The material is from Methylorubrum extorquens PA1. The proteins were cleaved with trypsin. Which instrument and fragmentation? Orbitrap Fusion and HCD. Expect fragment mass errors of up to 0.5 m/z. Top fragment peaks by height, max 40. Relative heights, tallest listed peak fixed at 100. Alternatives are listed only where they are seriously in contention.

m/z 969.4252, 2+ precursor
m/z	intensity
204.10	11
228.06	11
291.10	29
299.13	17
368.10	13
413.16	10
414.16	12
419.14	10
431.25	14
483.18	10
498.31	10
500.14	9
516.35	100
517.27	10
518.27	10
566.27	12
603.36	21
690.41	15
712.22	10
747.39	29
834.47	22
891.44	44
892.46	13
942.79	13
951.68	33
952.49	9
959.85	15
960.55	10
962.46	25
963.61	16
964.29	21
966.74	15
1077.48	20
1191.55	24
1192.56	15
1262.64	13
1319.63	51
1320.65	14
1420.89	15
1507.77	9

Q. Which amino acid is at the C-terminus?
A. Lysine, K.

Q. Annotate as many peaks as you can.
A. 204.10 is y2 | 291.10 is y3 | 419.14 is y5 | 516.35 is y6 | 603.36 is y7 | 690.41 is y8 | 834.47 is y10 | 891.44 is y11 | 962.46 is y12 | 1077.48 is y13 | 1262.64 is y15 | 1319.63 is y16 | 1507.77 is y18 | 431.25 is b5 | 518.27 is b6 | 498.31 is y6-H2O | 228.06 is b3-H2O | 299.13 is b4-H2O | 413.16 is b5-H2O | 414.16 is b5-NH3 | 500.14 is b6-H2O | 747.39 is b9 or y9 | 1191.55 is y14 or b14 | 960.55 is p-H2O(2+) | 517.27 is y6+i | 892.46 is y11+i | 963.61 is y12+i | 1320.65 is y16+i

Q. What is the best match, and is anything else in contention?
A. SGTANSTGANDAGSGSSPGASGK (secure, 99%)

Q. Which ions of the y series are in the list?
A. y2, y3, y5, y6, y7, y8, y10, y11, y12, y13, y15, y16 and y18.